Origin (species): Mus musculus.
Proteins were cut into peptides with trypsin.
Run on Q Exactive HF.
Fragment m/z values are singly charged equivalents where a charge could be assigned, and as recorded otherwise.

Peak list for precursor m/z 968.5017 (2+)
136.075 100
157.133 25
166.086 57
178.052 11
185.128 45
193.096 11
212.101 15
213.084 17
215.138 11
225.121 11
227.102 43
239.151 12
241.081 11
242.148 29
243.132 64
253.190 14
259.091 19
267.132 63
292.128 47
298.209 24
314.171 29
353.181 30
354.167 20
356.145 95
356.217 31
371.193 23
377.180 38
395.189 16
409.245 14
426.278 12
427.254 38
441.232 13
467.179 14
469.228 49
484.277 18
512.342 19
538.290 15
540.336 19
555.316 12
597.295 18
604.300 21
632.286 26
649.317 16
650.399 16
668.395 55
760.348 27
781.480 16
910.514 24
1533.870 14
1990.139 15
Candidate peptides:
1. ALLELQLEPEELYQTF: 50%
2. ALLELQLEPEEIYQTF: 50%
Precursor neutral mass: 1934.989 Da
Fragment ions under the best match: 136.08 Y immonium | 157.13 a(2) | 166.09 y(1) | 185.13 b(2) | 267.13 y(2) | 298.21 b(3) | 353.18 int(ELQ-H2O) | 356.15 int(EPE) | 356.22 int(LLE) | 371.19 int(ELQ) | 377.18 y(3)-H2O | 395.19 y(3) | 409.25 b(4)-H2O | 427.25 b(4) | 469.23 int(LEPE) | 484.28 int(LELQ) | 512.34 a(5) | 540.34 b(5) | 632.29 int(PEELY) | 668.40 b(6) | 760.35 int(PEELYQ) | 781.48 b(7) | 910.51 b(8)